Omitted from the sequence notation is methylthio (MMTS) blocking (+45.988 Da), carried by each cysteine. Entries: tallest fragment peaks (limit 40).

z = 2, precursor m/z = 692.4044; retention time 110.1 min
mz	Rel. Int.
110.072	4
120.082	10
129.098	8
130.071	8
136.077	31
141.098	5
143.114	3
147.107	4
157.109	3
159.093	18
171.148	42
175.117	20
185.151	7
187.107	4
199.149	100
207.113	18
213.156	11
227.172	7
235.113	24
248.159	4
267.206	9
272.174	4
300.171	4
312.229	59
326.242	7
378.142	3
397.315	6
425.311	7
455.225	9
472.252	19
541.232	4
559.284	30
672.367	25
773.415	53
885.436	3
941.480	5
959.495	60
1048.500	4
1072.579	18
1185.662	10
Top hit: VVLLWTLSPAER, high, 99%
Modified residues: none
Mass error: +1.5 ppm
Backbone bonds with an ion: 8 of 11
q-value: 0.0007
Precursor neutral mass: 1382.794 Da
Fragment matches: 157.11 (y(1)-H2O) | 159.09 (Imm-W) | 171.15 (a(2)) | 175.12 (y(1)) | 272.17 (internal LW-CO) | 300.17 (internal LW) | 312.23 (b(3)) | 326.24 (internal VLL) | 397.32 (a(4)) | 425.31 (b(4)) | 455.23 (y(4)-NH3) | 472.25 (y(4)) | 559.28 (y(5)) | 672.37 (y(6)) | 773.42 (y(7)) | 941.48 (y(8)-H2O) | 959.50 (y(8)) | 1072.58 (y(9)) | 1185.66 (y(10))

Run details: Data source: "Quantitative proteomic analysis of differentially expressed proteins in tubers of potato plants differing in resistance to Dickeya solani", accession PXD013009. The sample originates from Solanum tuberosum. Cleavage enzyme: trypsin. The instrument was Q Exactive.